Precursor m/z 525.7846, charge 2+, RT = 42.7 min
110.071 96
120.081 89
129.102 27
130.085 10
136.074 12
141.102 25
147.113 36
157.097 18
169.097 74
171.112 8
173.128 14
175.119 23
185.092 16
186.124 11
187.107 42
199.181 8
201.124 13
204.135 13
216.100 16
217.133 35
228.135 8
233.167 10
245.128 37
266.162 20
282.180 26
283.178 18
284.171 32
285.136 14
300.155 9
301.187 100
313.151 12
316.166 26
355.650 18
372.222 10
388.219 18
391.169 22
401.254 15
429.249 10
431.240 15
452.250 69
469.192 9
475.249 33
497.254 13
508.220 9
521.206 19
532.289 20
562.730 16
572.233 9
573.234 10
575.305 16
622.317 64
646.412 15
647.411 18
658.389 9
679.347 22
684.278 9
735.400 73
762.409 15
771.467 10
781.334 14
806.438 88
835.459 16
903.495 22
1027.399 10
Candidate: FPALFSSPGK (0.99)
PTMs: none | Formula: C51H75N11O13 | Monoisotopic mass: 1049.5546 Da | Share of listed intensity explained: 59% | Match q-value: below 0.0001 | Protein match: AHNAK nucleoprotein 2 (AHNAK2, A0A3Q1MK97) | Precursor neutral mass: 1049.555 Da | Order taken from the database: none
Labelled peaks: 301.187 y3; 120.081 F immonium; 806.438 y8; 169.097 int PA; 735.400 y7; 452.250 y9(2+); 622.317 y6; 187.107 y2-17; 245.128 b2; 147.113 y1; 217.133 a2; 475.249 y5; 129.102 y1-18; 316.166 b3; 282.180 int PAL; 141.102 int PA-28; 903.495 y9; 388.219 y4; 283.178 y3-18; 401.254 a4; 204.135 y2; 186.124 y2-18; 429.249 b4; 130.085 y1-17
Looks chimeric with: PSQMEHAMETMM[Oxidation]FTFHK, 4+, precursor 525.48. Ions: 185.092 b2; 284.171 y2; 313.151 b3; 431.240 y3; 532.289 y4; 573.234 b5; 781.334 b7

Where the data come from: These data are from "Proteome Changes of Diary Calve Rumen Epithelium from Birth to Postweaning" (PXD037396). Material from Bos taurus was analysed. Recorded for this sample: strain: Holstein; material: rumen epithelium. Protease used: trypsin. The instrument was Q Exactive HF, and the fragmentation method was HCD.